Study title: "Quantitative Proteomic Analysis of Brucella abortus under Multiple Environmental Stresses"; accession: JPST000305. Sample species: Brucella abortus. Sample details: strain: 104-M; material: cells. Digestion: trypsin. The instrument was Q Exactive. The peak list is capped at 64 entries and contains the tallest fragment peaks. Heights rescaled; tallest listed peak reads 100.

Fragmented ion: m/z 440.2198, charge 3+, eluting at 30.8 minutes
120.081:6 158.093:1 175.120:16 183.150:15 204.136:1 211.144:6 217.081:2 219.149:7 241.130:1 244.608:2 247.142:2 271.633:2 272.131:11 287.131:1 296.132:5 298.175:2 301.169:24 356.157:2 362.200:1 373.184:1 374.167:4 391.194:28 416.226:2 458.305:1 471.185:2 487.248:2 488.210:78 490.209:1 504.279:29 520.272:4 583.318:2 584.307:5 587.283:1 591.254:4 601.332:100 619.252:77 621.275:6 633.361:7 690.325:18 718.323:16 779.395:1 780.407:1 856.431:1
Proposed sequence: TRDDMVPLSER
Reliability: 0.99
Molecular formula: C53H91N17O20S | Monoisotopic mass: 1317.6347 Da | Matched intensity: 88% | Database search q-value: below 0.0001 | Measured neutral mass: 1317.638 Da
Identified fragments: {"y1-NH3": 158.093, "y1": 175.120, "int PL-CO": 183.150, "int PL": 211.144, "int SE": 217.081, "b2-NH3": 241.130, "b4²⁺": 244.608, "int PLS": 298.175, "y5²⁺": 301.169, "b3-NH3": 356.157, "b3": 373.184, "y3-NH3": 374.167, "y3": 391.194, "y7²⁺": 416.226, "b4-NH3": 471.185, "y4-NH3": 487.248, "b4": 488.210, "y4": 504.279, "y5-H2O": 583.318, "y5-NH3": 584.307, "a5": 591.254, "y5": 601.332, "b5": 619.252, "a6": 690.325, "b6": 718.323}